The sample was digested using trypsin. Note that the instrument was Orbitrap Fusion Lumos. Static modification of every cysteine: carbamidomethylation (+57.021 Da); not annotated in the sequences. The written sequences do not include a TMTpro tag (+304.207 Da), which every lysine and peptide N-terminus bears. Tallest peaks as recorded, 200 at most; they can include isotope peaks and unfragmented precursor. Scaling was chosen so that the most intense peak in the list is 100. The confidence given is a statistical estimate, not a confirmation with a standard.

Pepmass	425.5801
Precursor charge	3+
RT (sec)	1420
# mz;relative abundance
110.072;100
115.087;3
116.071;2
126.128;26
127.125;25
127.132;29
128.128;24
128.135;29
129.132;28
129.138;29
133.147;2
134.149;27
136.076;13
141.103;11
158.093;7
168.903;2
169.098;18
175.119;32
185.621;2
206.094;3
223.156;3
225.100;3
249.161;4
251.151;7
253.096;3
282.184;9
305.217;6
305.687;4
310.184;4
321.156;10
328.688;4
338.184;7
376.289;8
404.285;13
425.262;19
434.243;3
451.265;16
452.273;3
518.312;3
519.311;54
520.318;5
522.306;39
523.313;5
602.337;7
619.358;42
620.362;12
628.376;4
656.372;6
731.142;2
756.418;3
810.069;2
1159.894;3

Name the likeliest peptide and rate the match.
1. VDHPALYR - 99%

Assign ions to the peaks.
175.119 [y1], 338.184 [y2], 451.265 [y3], 522.306 [y4], 619.358 [y5], 310.184 [y5²⁺], 756.418 [y6], 404.285 [b1], 519.311 [b2], 656.372 [b3], 328.688 [b3²⁺], 158.093 [y1-NH3], 321.156 [y2-NH3], 434.243 [y3-NH3], 602.337 [y5-NH3], 376.289 [a1], 628.376 [a3], 141.103 [int. PA-CO], 169.098 [int. PA], 225.100 [int. DH-CO], 253.096 [int. DH], 282.184 [int. PAL], 110.072 [imm(H)], 136.076 [imm(Y)], 305.217 [intact tag], 126.128 [tag reporter], 127.125 [tag reporter], 127.132 [tag reporter], 128.128 [tag reporter], 128.135 [tag reporter], 129.132 [tag reporter], 129.138 [tag reporter], 133.147 [tag reporter], 134.149 [tag reporter], 520.318 [b2 M+1], 523.313 [y4 M+1], 620.362 [y5 M+1]

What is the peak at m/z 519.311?
The peak at m/z 519.311 is assigned to b2, which represents the first 2 residues (VD), charge 1+.